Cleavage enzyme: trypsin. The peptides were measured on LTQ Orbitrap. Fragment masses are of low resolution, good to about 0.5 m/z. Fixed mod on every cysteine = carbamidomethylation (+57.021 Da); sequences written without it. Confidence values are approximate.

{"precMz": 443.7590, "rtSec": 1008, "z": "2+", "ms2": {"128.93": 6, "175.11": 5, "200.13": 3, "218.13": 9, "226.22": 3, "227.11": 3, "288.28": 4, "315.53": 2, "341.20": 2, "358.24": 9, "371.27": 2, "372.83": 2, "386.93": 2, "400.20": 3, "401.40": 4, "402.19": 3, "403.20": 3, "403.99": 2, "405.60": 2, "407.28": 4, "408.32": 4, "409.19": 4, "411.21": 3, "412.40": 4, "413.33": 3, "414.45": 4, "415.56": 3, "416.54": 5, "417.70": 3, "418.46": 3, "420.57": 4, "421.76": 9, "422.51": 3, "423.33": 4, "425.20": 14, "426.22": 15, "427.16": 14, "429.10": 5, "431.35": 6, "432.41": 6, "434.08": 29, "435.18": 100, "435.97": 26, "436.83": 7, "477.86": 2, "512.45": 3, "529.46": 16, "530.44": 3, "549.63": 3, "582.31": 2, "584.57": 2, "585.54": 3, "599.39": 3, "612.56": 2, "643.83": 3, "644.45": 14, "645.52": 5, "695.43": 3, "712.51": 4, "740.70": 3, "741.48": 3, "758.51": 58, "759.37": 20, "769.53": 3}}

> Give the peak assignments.
ion	m/z
precursor-18^2	435.18
y_6	758.51
y_6 M+1	759.37
y_4	529.46
y_5	644.45
b_3	358.24
y_1	175.11
y_5 M+1	645.52
y_2	288.28
b_6	712.51
y_3	401.40
y_4 M+1	530.44
b_5	599.39
b_2-17	226.22
y_6-17	741.48
b_6-17	695.43
b_3-17	341.20

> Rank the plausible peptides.
KNDQLLR
Match confidence: 0.99

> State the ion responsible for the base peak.
You are looking at precursor-18^2 at m/z 435.18, which corresponds to the whole peptide after loss of water.

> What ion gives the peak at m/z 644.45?
The peak at m/z 644.45 comes from y_5, that is, the last 5 residues (DQLLR), charge 1+.

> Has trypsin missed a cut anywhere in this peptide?
1 altogether: after K1.

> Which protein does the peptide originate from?
Inositol polyphosphate 5-phosphatase K (Inpp5k, Q8C5L6), residues 246 to 252.